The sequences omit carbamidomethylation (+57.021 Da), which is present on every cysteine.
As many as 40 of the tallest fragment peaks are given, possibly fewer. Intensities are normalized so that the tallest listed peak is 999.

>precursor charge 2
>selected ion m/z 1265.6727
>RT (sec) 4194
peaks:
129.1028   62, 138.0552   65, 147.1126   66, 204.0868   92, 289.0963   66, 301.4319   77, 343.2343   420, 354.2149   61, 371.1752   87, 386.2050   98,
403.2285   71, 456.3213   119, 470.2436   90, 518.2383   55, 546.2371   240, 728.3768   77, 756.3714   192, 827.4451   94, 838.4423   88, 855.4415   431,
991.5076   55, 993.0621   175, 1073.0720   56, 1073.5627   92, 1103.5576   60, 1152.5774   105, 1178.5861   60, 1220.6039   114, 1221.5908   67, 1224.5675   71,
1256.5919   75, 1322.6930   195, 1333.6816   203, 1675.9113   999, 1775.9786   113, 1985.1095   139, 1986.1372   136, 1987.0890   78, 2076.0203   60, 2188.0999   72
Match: SGIQCPIVPQKPYNYVTELPVK
Assignment confidence: probable, 90%
Other possibilities: none in contention
PTMs: only the fixed ones; Elemental formula: C116H184N28O33S; Matched intensity: 71%; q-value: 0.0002; Order not shown by the fragments: S1-Q4, P6-I7, P9-K11, P12-E18, P20-V21
Peak annotations: 129.1028 is y1-H2O, 147.1126 is y1, 289.0963 is internal QC, 343.2343 is y3, 354.2149 is internal PQK, 371.1752 is internal CPI, 386.2050 is b4, 456.3213 is y4, 470.2436 is internal CPIV, 518.2383 is a5, 546.2371 is b5, 728.3768 is a7, 756.3714 is b7, 827.4451 is a8, 838.4423 is y14 2+, 855.4415 is b8, 993.0621 is y17 2+, 1073.0720 is y18 2+, 1322.6930 is y11, 1675.9113 is y14, 1985.1095 is y17, 2188.0999 is b19

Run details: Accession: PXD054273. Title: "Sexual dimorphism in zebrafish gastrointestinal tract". Sample: Danio rerio. The sample: material: gastrointestinal tract. For digestion, trypsin was used. Instrument used: Q Exactive HF. Fragmentation used: HCD.